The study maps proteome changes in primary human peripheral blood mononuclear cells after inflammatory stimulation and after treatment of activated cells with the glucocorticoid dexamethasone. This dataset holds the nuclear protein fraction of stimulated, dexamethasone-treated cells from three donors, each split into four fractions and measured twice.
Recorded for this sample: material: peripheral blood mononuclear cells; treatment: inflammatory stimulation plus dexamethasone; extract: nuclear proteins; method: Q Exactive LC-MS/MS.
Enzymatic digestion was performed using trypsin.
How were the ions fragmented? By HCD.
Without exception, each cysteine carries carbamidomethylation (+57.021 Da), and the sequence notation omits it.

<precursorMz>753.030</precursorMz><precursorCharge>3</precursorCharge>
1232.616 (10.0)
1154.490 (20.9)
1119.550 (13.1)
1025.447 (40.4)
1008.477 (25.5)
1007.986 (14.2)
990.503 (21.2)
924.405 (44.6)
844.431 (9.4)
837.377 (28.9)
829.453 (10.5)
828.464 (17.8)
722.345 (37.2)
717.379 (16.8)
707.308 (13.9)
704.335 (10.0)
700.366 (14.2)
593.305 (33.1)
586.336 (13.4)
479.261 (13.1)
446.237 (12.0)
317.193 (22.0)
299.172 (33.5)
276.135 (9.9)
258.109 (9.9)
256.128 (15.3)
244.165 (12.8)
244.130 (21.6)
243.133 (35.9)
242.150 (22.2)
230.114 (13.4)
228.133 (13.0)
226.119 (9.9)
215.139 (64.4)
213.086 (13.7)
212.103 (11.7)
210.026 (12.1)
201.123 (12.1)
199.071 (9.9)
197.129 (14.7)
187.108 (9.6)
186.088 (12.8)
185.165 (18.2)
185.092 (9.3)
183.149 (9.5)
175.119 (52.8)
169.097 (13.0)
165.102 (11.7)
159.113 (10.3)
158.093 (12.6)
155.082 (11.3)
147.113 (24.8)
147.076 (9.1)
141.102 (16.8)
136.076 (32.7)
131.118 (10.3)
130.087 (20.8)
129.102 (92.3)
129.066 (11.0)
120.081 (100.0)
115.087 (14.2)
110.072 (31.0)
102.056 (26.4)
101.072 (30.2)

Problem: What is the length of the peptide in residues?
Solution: 19 amino acid residues.

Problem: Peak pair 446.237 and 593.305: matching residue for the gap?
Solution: With a residue mass of 147.068, phenylalanine (F) matches the gap of 147.068.

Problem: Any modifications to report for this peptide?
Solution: Nope.

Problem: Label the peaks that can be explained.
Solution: 101.072 (imm(Q)), 102.056 (imm(E)), 120.081 (imm(F)), 158.093 (y1-NH3), 159.113 (internal-SV-CO), 169.097 (internal-SV-H2O), 175.119 (y1), 187.108 (internal-SV), 215.139 (a2), 230.114 (internal-QE-CO), 243.133 (b2), 244.130 (internal-DK), 258.109 (internal-QE), 276.135 (internal-FQ), 317.193 (y3), 446.237 (y4), 479.261 (b8-H2O++), 593.305 (y5), 700.366 (b6), 704.335 (y6-H2O), 722.345 (y6), 828.464 (b7), 837.377 (y7), 924.405 (y8), 1007.986 (y17++), 1025.447 (y9), 1154.490 (y10), 1232.616 (b10)

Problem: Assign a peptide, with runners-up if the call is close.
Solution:
  LESVRDKFQETSDEFEAAR	0.99

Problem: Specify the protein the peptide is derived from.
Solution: Structural maintenance of chromosomes protein 1A (SMC1A, Q14683), residues 1031 to 1049.

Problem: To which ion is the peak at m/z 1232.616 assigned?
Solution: The ion observed at m/z 1232.616 is b10. It represents the first 10 residues (LESVRDKFQE), charge 1+.